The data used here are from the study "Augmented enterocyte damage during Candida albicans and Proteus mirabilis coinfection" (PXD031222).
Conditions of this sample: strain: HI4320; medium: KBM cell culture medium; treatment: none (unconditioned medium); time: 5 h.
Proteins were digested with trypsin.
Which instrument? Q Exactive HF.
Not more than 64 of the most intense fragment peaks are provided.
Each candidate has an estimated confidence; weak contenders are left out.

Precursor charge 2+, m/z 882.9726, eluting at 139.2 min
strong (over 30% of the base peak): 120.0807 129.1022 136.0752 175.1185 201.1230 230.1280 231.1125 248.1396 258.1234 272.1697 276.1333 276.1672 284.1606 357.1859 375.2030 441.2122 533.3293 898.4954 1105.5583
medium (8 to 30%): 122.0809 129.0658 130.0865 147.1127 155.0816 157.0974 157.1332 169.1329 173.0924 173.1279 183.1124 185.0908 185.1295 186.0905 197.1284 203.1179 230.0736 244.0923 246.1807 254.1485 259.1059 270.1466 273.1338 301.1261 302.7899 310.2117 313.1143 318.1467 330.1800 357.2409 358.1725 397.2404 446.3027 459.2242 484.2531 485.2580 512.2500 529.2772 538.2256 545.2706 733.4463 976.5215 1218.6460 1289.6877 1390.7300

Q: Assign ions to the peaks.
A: 147.1127 [y1+], 246.1807 [y2+], 446.3027 [y4+], 533.3293 [y5+], 733.4463 [y7+], 976.5215 [y9+], 1105.5583 [y10+], 1218.6460 [y11+], 1289.6877 [y12+], 1390.7300 [y13+], 276.1333 [b2+], 375.2030 [b3+], 129.1022 [y1-H2O+], 130.0865 [y1-NH3+], 258.1234 [b2-H2O+], 259.1059 [b2-NH3+], 357.1859 [b3-H2O+], 358.1725 [b3-NH3+], 459.2242 [b4-NH3+], 529.2772 [b5-H2O+], 248.1396 [a2+], 155.0816 [internal TA-H2O], 157.1332 [internal AI-CO], 173.0924 [internal TA], 173.1279 [internal VT-CO], 183.1124 [internal VT-H2O], 185.1295 [internal AI], 201.1230 [internal VT], 244.0923 [internal EN], 120.0807 [imm F]

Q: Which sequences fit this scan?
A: QFVTAIENESISSLVK [0.99]

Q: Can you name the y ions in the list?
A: y1, y2, y4, y5, y7, y9, y10, y11, y12 and y13.

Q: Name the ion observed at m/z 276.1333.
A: m/z 276.1333 is due to b2+, that is, the first 2 residues (QF), charge 1+.

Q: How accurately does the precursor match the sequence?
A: The error is +0.1 ppm, given a calculated m/z of 882.9725.